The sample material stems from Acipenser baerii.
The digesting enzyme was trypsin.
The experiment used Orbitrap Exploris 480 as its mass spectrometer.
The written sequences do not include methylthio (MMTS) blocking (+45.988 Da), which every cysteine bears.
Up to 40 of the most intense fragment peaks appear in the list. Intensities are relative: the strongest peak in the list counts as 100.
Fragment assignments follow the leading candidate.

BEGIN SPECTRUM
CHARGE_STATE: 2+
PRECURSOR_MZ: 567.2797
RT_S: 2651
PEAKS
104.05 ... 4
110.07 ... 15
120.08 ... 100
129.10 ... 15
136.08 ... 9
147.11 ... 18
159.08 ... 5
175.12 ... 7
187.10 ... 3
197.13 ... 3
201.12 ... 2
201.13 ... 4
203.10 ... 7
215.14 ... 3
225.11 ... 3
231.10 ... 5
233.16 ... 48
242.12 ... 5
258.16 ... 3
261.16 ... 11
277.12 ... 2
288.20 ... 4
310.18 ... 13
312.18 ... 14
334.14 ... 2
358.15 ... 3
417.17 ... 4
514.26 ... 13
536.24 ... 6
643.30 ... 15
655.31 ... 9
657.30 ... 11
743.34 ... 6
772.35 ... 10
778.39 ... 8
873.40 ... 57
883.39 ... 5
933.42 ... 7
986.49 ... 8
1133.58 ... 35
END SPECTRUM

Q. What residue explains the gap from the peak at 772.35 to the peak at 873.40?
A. Between the peaks lies a gap of 101.05, matching threonine (T), for which the residue mass is 101.05.

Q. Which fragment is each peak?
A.
  147.11 y1 +K
  310.18 y2 +Y
  514.26 y4 +GF
  643.30 y5 +E
  772.35 y6 +E
  873.40 y7 +T
  986.49 y8 +L
  261.16 b2 +FL
  233.16 a2
  197.13 LT-H2O internal
  203.10 TE-CO internal
  215.14 LT internal
  231.10 TE internal
  334.14 EGF internal
  120.08 imm. F
  136.08 imm. Y

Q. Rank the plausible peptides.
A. FLTEEGFYK (99%)

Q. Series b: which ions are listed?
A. b2.

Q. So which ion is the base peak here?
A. Ion imm. F is the peak at m/z 120.08: the immonium ion of phenylalanine.

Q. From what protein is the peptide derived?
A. Acetolactate synthase-like protein (EOD39_20123, A0A444UWC6, Acipenser ruthenus), residues 190 to 198.